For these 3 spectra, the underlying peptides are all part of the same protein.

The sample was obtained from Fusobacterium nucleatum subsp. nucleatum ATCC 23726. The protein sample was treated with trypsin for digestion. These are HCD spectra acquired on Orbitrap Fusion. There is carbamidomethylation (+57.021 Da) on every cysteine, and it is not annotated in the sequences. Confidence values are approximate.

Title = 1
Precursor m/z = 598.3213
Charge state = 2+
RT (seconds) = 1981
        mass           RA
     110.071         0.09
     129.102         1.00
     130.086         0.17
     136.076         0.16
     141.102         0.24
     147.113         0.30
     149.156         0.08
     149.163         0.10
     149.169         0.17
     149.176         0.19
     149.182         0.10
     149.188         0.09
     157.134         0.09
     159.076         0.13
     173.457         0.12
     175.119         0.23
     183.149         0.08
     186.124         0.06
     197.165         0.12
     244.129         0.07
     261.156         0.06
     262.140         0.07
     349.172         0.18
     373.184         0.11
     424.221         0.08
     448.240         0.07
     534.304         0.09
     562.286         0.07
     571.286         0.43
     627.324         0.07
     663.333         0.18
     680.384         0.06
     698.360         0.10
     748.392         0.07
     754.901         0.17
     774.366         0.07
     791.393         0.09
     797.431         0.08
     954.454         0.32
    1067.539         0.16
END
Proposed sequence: KLYQTNVSDK
Estimated confidence: 99%
Peak assignments:
129.102 → y1-18
954.454 → y8
147.113 → y1
663.333 → y6
349.172 → y3
130.086 → y1-17
1067.539 → y9
136.076 → imm(Y)
791.393 → y7
262.140 → y2
562.286 → y5
748.392 → b6
448.240 → y4
244.129 → y2-18
774.366 → y7-17

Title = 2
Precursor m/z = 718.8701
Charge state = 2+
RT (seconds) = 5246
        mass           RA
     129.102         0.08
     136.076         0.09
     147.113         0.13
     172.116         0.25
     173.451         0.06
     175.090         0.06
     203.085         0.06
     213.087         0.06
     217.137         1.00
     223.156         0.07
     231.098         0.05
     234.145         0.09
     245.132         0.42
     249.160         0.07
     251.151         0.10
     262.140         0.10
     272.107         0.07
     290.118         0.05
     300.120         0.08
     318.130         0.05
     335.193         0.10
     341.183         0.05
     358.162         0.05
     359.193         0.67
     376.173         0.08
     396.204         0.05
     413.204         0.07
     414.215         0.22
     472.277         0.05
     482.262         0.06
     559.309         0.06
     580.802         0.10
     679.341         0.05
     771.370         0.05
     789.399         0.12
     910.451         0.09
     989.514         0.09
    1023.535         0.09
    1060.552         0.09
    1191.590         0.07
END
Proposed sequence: YLHLDEIAFTSK
Estimated confidence: 90%
Peak assignments:
414.215 → b3
147.113 → y1
580.802 → y10^2
335.193 → y3
234.145 → y2
136.076 → imm(Y)
1023.535 → y9
910.451 → y8
129.102 → y1-18
249.160 → a2
482.262 → y4
358.162 → int. LDE
771.370 → b6
396.204 → b3-18
Probably mixed in: MIMASITESIPDK, charge 2, m/z 718.36; its peaks: b2 245.132, y2 262.140, y3 359.193, b3 376.173, y4 472.277, y5 559.309, y7 789.399, y9 989.514, y10 1060.552, y11 1191.590

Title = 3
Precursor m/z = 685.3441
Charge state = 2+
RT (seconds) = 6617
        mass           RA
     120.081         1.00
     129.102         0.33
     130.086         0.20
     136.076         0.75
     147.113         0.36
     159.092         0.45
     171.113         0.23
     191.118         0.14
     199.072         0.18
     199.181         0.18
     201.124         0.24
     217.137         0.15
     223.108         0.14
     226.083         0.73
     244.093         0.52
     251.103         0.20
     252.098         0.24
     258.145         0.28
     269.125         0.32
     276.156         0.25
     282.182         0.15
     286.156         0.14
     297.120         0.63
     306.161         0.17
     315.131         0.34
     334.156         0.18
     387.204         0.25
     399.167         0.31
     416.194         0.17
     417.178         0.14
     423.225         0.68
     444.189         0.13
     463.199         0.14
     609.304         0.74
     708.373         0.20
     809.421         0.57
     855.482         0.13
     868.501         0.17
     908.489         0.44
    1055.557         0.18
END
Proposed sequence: ENAFVTVWFEK
Estimated confidence: 99%
Peak assignments:
120.081 → imm(F)
609.304 → y4
226.083 → b2-18
423.225 → y3
297.120 → b3-18
809.421 → y6
244.093 → b2
159.092 → imm(W)
908.489 → y7
147.113 → y1
315.131 → b3
129.102 → y1-18
258.145 → y2-18
387.204 → int. TVW
276.156 → y2
201.124 → int. VT
130.086 → y1-17
708.373 → y5
334.156 → int. WF
1055.557 → y8
306.161 → int. WF-28
463.199 → int. WFE
286.156 → int. VW
444.189 → b4-18

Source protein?
Uncharacterized protein (HMPREF0397_0060, D5RA25).

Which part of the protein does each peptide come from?
YLHLDEIAFTSK (64-75), ENAFVTVWFEK (170-180), KLYQTNVSDK (219-228).

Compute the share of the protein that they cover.
33 out of 256 residues (13%).